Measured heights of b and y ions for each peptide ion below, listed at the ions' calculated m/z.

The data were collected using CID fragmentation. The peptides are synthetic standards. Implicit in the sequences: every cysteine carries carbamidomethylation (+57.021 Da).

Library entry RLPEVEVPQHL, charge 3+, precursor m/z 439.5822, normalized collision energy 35
[247.640 25] (y4^2)
[248.648 2] (b4^2)
[269.161 1] (y2)
[297.174 14] (y5^2)
[298.182 5] (b5^2)
[361.695 5] (y6^2)
[362.703 30] (b6^2)
[411.229 4] (y7^2)
[412.237 100] (b7^2)
[494.272 83] (y4)
[496.288 12] (b4)
[593.341 13] (y5)
[595.356 8] (b5)
[722.383 4] (y6)
[724.399 35] (b6)
[823.467 7] (b7)

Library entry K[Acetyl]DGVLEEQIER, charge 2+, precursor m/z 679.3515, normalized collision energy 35
[286.140 13] (b2)
[304.162 9] (y2)
[343.161 13] (b3)
[417.246 9] (y3)
[442.230 27] (b4)
[527.774 6] (b9^2)
[536.785 5] (y9^2)
[545.304 15] (y4)
[555.314 13] (b5)
[674.347 11] (y5)
[803.389 52] (y6)
[813.399 5] (b7)
[916.473 100] (y7)
[941.457 6] (b8)
[1015.542 6] (y8)
[1054.542 8] (b9)
[1072.563 30] (y9)
[1183.584 6] (b10)
[1187.590 4] (y10)

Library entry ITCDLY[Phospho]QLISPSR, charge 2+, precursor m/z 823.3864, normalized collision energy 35
[359.204 23] (y3)
[446.236 100] (y4)
[490.197 3] (b4)
[559.320 13] (y5)
[603.281 2] (b5)
[672.404 8] (y6)
[716.321 16] (y11^2)
[766.844 4] (y12^2)
[800.462 11] (y7)
[846.310 5] (b6)
[974.369 6] (b7)
[1043.492 15] (y8)
[1087.453 20] (b8)
[1156.576 10] (y9)
[1200.537 72] (b9)
[1271.603 8] (y10)
[1287.569 12] (b10)
[1431.634 1] (y11)
[1471.654 1] (b12)

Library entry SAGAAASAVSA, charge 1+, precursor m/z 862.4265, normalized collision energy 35
[358.172 4] (b5)
[429.209 10] (b6)
[434.225 2] (y5)
[505.262 11] (y6)
[516.241 9] (b7)
[576.299 7] (y7)
[587.278 31] (b8)
[647.336 1] (y8)
[686.347 100] (b9)
[704.357 4] (y9)
[773.379 35] (b10)

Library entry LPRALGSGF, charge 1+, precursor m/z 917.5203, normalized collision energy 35
[367.245 4] (b3)
[438.282 2] (b4)
[480.245 2] (y5)
[551.366 3] (b5)
[608.388 6] (b6)
[695.420 3] (b7)
[707.383 100] (y7)
[752.441 29] (b8)
[804.436 12] (y8)